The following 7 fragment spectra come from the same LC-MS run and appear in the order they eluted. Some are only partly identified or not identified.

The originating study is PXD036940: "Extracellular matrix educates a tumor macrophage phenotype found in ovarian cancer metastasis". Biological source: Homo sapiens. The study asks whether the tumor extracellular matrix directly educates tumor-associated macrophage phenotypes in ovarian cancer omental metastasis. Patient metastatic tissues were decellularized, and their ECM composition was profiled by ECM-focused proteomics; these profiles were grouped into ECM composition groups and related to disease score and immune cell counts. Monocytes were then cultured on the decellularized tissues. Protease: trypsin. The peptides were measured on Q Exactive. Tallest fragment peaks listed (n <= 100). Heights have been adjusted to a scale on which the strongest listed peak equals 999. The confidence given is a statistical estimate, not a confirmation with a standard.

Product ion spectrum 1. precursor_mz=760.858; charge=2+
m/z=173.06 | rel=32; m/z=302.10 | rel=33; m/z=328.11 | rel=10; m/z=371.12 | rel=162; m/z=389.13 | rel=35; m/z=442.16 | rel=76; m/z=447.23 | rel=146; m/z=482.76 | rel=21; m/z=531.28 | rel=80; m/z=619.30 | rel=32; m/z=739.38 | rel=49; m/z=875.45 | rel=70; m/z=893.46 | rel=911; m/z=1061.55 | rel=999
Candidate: [+43.0058]-EESAPAPGHQQAQK
Assignment confidence: 0.90
Calculated mass: 1519.7015 Da | Bond coverage: 7 of 13 | Species: Homo sapiens
Interpreted peaks:
1061.55,y10
893.46,y8
371.12,b3-H2O
447.23,y8²⁺
531.28,y10²⁺
442.16,b4-H2O
739.38,y6
389.13,b3
302.10,b2
619.30,int PGHQQA
173.06,b1
482.76,y9²⁺

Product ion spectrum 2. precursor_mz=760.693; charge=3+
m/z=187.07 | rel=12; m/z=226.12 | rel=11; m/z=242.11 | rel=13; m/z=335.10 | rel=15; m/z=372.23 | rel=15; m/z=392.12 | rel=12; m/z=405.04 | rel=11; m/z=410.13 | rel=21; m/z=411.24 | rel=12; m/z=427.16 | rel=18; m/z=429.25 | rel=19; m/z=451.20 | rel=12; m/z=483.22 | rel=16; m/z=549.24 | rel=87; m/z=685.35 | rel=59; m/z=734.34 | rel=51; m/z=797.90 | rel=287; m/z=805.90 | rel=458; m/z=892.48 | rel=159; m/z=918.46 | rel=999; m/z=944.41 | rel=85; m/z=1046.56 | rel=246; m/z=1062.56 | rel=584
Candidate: GENGSPGAP[+15.9949]GAP[+15.9949]GHP[+15.9949]GPP[+15.9949]GPVGPAGK
Assignment confidence: 0.25
Competing matches: GENGSP[+15.9949]GAPGAP[+15.9949]GHP[+15.9949]GPP[+15.9949]GPVGPAGK - 0.10; other - 0.65
The site of the modification is ambiguous.
Interpreted peaks, taking the likeliest candidate:
918.46,y21²⁺
1062.56,y12
805.90,y18²⁺
892.48,y10
549.24,int P[+15.9949]GAP[+15.9949]GH
685.35,y15²⁺
429.25,y5
427.16,b5-H2O
372.23,y4
242.11,int GSP
187.07,b2
226.12,int PGA

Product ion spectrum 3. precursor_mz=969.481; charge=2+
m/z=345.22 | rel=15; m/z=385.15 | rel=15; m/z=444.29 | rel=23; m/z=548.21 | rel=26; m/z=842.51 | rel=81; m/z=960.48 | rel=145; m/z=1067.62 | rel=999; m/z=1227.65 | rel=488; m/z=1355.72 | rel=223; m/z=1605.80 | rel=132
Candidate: QGFSYQC[+57.0215]PQGQ[+0.9840]VIVAVR
Assignment confidence: 0.85
Competing matches: other - 0.15
Calculated mass: 1936.9465 Da | Bond coverage: 7 of 16 | Species: Homo sapiens
Interpreted peaks:
1067.62,y10
1227.65,y11
1355.72,y12
960.48,p-H2O²⁺
1605.80,y14
842.51,y8
444.29,y4
345.22,y3

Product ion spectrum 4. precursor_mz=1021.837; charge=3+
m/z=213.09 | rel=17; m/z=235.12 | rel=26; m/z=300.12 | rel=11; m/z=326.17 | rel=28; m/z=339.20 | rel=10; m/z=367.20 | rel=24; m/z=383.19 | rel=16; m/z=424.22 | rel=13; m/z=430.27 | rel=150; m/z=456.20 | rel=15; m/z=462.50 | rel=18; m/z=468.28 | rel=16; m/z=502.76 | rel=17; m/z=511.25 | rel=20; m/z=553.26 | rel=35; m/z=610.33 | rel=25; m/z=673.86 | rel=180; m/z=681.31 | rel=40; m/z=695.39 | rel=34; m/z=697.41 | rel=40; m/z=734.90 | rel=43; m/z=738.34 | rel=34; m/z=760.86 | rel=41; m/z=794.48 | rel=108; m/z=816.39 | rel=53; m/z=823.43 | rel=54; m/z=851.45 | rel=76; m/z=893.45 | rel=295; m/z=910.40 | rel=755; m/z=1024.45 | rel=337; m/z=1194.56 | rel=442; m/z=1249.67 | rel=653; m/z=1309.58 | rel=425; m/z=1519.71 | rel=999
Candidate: GIP[+15.9949]GP[+15.9949]VGEQGLPGSP[+15.9949]GPDGPPGPM[+15.9949]GPPGLP[+15.9949]GLK
Assignment confidence: 0.20
Competing matches: GIP[+15.9949]GPVGEQGLP[+15.9949]GSPGP[+15.9949]DGPPGPM[+15.9949]GPPGLP[+15.9949]GLK - 0.05; GIP[+15.9949]GP[+15.9949]VGEQGLPGSPGP[+15.9949]DGPP[+15.9949]GPMGPPGLP[+15.9949]GLK - 0.05; other - 0.70
The site of the modification is ambiguous.
Interpreted peaks, taking the likeliest candidate:
1249.67,y13
893.45,y19²⁺
673.86,y14²⁺
430.27,y4
794.48,y8
697.41,y7
610.33,b7
383.19,int P[+15.9949]GP[+15.9949]V

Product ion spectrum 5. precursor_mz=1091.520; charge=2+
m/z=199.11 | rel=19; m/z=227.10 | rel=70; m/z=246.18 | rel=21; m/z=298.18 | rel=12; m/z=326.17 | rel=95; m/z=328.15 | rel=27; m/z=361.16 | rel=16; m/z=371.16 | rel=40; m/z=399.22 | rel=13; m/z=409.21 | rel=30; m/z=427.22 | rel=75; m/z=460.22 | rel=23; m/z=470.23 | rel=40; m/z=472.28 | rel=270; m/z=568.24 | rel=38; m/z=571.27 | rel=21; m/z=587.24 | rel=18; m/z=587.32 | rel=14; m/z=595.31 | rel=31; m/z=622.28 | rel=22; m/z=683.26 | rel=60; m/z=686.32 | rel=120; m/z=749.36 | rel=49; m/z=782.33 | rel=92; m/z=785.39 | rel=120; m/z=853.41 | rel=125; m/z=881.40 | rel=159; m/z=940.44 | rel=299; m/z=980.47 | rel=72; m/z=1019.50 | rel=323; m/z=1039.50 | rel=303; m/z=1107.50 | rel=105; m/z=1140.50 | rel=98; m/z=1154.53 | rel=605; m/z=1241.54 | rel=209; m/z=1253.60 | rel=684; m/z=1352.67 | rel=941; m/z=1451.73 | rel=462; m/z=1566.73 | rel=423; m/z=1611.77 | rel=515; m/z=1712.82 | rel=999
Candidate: [+43.0058]-TPEVTC[+57.0215]VVVDVSHEDPEVK
Assignment confidence: 0.75
Competing matches: other - 0.25
Interpreted peaks:
1712.82,y15
1352.67,y12
1253.60,y11
1154.53,y10
1611.77,y14
1451.73,y13
1019.50,y18²⁺
1039.50,y9
940.44,y8
472.28,y4
853.41,y7
686.32,int PEVTC[+57.0215]V
326.17,int PEV
427.22,int PEVT
227.10,int PE
470.23,b4
371.16,b3
460.22,int VTC[+57.0215]V
246.18,y2
571.27,b5
199.11,int PE-CO
361.16,int VTC[+57.0215]

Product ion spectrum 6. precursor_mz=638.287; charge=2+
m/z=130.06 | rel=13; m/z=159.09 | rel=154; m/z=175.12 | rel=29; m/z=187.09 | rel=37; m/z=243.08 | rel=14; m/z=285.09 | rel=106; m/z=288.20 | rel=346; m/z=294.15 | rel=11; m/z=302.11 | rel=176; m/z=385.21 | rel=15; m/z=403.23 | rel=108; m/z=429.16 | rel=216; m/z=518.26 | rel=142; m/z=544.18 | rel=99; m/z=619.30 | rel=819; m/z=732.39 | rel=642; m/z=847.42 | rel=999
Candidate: C[+39.9949]VWDLTDDLR
Assignment confidence: 0.75
Competing matches: other - 0.25
Interpreted peaks:
847.42,y7
619.30,y5
732.39,y6
288.20,y2
429.16,b3
302.11,int WD
159.09,immonium W
518.26,y4
403.23,y3
544.18,b4
175.12,y1
243.08,b2

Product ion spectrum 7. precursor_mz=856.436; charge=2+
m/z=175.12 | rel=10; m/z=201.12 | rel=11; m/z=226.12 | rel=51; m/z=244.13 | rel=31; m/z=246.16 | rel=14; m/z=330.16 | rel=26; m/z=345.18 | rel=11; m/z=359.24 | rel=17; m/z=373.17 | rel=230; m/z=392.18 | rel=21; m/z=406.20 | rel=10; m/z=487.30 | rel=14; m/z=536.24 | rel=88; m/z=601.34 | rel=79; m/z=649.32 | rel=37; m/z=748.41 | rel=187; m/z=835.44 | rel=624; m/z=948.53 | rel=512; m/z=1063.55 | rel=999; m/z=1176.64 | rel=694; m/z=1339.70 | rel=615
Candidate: [+43.0058]-SLEYLDLSFNQIAR
Assignment confidence: 0.90
Calculated mass: 1710.8577 Da | Bond coverage: 12 of 13 | Species: Homo sapiens
Interpreted peaks:
1063.55,y9
1176.64,y10
835.44,y7
1339.70,y11
948.53,y8
373.17,b3
748.41,y6
536.24,b4
601.34,y5
226.12,b2-H2O
649.32,b5
244.13,b2
392.18,int YLD
359.24,y3
246.16,y2
487.30,y4
345.18,a3
201.12,int LS
175.12,y1
406.20,int LEY